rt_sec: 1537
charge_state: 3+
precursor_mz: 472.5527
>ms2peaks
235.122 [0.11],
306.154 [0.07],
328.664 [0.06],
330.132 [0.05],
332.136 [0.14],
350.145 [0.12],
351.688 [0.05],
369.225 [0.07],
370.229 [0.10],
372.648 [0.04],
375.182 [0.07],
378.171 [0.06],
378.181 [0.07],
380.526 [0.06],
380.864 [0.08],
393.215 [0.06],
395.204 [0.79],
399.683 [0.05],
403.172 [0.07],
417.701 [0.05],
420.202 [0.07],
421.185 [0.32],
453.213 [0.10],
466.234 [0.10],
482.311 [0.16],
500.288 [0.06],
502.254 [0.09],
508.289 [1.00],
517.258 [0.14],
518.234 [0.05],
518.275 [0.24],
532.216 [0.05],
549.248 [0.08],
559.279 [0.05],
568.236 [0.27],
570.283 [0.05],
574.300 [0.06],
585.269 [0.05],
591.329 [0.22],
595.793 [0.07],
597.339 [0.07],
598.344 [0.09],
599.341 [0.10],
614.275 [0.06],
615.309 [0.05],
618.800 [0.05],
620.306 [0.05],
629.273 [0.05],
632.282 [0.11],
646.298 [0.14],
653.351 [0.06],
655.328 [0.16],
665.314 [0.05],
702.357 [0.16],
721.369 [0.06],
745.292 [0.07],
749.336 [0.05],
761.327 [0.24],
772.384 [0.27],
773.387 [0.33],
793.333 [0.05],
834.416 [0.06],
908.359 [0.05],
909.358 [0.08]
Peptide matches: {"DPHAPNEM[Oxidation]LYGR": "near certain"}
Modifications: oxidation on M8; Elemental formula: C60H90N18O20S; Monoisotopic mass: 1414.6299 Da; Mass error: +4.5 ppm; Backbone bonds with an ion: 7 of 11; From protein: Glutathione S-transferase LANCL1 (LANCL1, O43813); Precursor neutral mass: 1414.636 Da; Termini: one end was not made by the enzyme
Labelled peaks: 235.12 is internal PH | 332.14 is b3-H2O | 350.15 is b3 | 372.65 is b7-NH3^2+ | 378.18 is y3-NH3 | 395.20 is y3 | 403.17 is b4-H2O | 420.20 is internal HAPN | 421.19 is b4 | 508.29 is y4 | 518.23 is b5 | 591.33 is y5-CH4SO | 614.28 is b6-H2O | 632.28 is b6 | 646.30 is internal PHAPNE | 655.33 is y5 | 761.33 is b7 | 834.42 is y7-CH4SO | 908.36 is b8

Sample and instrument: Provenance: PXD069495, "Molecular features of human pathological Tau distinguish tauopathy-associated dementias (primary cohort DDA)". This sample is of Homo sapiens origin. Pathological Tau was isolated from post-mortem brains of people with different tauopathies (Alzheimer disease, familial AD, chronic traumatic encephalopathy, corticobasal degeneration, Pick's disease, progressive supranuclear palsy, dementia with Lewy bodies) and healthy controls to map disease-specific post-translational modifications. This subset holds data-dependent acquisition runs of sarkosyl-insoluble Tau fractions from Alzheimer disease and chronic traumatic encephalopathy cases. Recorded for this sample: material: cerebral cortex; clinical group: Alzheimer disease; extract: sarkosyl-insoluble fraction. The proteins had been digested by trypsin. The spectra were recorded on timsTOF Pro.